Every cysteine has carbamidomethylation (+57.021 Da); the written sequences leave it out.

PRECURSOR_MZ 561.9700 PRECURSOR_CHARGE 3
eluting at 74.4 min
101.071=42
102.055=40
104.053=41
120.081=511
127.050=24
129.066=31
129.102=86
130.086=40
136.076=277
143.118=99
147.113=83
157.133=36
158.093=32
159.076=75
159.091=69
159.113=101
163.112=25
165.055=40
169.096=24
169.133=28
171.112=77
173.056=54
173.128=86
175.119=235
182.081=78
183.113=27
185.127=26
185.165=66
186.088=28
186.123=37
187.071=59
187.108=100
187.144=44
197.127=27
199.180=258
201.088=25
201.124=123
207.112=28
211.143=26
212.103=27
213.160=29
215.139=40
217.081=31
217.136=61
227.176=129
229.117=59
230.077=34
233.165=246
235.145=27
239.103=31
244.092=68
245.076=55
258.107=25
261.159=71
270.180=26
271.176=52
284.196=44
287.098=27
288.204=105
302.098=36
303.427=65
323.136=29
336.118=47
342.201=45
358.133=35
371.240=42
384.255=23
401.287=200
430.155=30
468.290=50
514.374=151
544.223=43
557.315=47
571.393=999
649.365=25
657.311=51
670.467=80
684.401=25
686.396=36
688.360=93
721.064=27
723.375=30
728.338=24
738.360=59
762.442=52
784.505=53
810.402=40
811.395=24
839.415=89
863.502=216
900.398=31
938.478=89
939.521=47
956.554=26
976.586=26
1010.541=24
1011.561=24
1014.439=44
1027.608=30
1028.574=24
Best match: LLDQ(deam)GEAGDNVGLLLR
Estimated confidence: 95%
Precursor error: +2.5 ppm
Explained intensity: 38%
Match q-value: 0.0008
Measured neutral mass: 1682.888 Da
Order taken from the database: Q4-E6, G8-D9
Peak identities:
y5 571.39
a2 199.18
y1 175.12
y3 401.29
y4 514.37
b2 227.18
y2 288.20
y6 670.47
internal AGD 244.09
y7 784.51
y2-NH3 271.18
b6 657.31
y9-NH3 939.52
b3 342.20
internal GLL 284.20
b10 1014.44
imm E 102.06
internal DQ(deam)G 302.10
internal AGDN 358.13
y1-NH3 158.09
b9 900.40
internal GDN 287.10
y9 956.55
internal VGL 270.18
internal GEA 258.11

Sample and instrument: Protein digestion was performed with trypsin. Fragmentation technique: HCD.